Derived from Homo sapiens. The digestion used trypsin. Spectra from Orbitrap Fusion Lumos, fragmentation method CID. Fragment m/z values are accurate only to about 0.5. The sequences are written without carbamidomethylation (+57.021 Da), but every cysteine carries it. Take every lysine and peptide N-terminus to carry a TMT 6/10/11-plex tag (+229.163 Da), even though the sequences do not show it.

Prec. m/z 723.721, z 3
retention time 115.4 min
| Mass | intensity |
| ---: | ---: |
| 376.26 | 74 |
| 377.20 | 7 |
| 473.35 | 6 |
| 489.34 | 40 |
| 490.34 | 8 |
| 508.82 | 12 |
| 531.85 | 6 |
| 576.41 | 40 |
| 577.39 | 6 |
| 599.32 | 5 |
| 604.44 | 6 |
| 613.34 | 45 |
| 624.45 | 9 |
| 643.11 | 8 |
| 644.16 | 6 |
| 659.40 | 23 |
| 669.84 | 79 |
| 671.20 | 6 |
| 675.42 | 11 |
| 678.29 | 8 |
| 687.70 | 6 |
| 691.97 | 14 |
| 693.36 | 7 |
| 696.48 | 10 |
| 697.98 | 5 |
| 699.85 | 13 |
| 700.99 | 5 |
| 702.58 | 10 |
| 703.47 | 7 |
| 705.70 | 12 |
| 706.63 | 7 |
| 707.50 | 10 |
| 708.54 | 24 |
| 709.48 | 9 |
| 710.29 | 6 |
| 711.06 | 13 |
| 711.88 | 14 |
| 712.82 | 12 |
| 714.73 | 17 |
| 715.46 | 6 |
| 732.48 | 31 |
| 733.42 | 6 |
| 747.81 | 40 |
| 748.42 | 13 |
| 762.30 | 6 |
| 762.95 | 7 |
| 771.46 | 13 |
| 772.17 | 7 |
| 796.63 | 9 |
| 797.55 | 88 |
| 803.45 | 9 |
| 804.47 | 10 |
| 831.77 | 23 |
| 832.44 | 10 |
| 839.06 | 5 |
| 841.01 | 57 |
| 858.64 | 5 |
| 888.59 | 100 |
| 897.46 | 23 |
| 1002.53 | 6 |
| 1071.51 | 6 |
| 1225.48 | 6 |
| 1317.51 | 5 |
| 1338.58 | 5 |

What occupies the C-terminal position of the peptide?
Lysine, written K.

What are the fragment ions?
376.26 y1, 489.34 y2, 576.41 y3, 675.42 y4, 732.48 y5, 531.85 b7++, 1225.48 b8, 613.34 b8++, 1338.58 b9, 669.84 b9++, 747.81 b11++, 797.55 b12++, 841.01 b13++, 897.46 b14++, 715.46 y5-NH3, 604.44 b8-H2O++, 888.59 b14-H2O++, 377.20 y1 13C, 490.34 y2 13C, 577.39 y3 13C, 733.42 y5 13C

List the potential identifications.
  CPANNM(+15.99)EYLVGVSIK (confident, 99%)

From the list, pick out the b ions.
b7, b8, b9, b11, b12, b13 and b14.

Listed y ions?
y1, y2, y3, y4 and y5.